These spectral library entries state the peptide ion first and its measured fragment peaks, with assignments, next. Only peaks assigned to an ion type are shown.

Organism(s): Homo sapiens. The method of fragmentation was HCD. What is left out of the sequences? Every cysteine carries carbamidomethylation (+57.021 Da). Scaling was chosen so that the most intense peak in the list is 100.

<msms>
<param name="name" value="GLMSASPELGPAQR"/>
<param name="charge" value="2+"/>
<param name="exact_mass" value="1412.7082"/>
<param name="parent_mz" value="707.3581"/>
<MZ>143.117 171.112 175.119 219.080 290.117 302.153 303.177 371.174 377.148 389.181 432.225 434.236 442.211 460.221 471.263 477.754 519.259 528.288 547.253 547.786 556.786 613.302 622.306 641.373 698.352 773.349 867.465 886.428 954.495 1025.537 1094.562 1112.568 1243.596</MZ>
<RelativeIntensity>4 7 2 2 1 8 1 2 2 7 3 5 9 11 14 5 4 21 17 2 4 4 8 10 24 2 100 5 52 16 2 24 2</RelativeIntensity>
<ann>"a2" "b2" "y1" "int MS" "int MSA" "b3" "y2" "b4-H2O" "int MSAS" "b4" "a5" "y8++" "b5-H2O" "b5" "y4" "y9++" "a6" "y5" "b6" "y11-H2O++" "y11++" "y12-H2O++" "y12++" "y6" "parent-H2O++" "b8" "y8" "b9" "y9" "y10" "y11-H2O" "y11" "y12"</ann>
</msms>
ID confidence: high